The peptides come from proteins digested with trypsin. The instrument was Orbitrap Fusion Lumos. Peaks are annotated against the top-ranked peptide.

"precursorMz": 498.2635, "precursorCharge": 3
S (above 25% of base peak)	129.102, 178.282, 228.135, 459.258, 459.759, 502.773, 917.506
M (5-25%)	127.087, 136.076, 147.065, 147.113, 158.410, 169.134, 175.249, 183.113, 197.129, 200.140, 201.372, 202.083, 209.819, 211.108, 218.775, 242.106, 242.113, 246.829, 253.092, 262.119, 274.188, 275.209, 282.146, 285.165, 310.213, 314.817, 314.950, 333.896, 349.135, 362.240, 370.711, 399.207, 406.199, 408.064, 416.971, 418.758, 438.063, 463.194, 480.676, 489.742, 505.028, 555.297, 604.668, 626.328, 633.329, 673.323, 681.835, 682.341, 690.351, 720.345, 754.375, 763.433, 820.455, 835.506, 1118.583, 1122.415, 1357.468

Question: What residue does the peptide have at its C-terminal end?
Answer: Lysine [K].

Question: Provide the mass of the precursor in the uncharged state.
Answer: That works out to 1491.769 Da: (m/z − 1.00728) × 3.

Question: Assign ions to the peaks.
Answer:
ion	m/z
y1	147.11
y2	275.21
y3	362.24
y8	763.43
y9	820.46
y10	917.51
y10 2+	459.26
y11 2+	502.77
y12	1118.58
y13 2+	633.33
y14 2+	690.35
b2	228.14
y1-H2O	129.10
y14-NH3 2+	681.84
b2-NH3	211.11
a2	200.14
SGG internal	202.08
SPG internal	242.11
NFNS internal	463.19
y14-NH3 2+ iso1	682.34

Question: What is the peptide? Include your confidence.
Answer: LNFNSPGSSGGISKK - 0.99

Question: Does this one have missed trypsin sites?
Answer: Cleavage did not occur after K14; the total is 1.

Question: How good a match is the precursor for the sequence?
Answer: The m/z should be 498.2633 in theory, so the error is +0.3 ppm.

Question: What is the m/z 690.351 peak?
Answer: The peak at m/z 690.351 is the ion y14 2+, which here means the last 14 residues (NFNSPGSSGGISKK), charge 2+.

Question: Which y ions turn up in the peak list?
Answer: y1, y2, y3, y8, y9, y10, y11, y12, y13 and y14.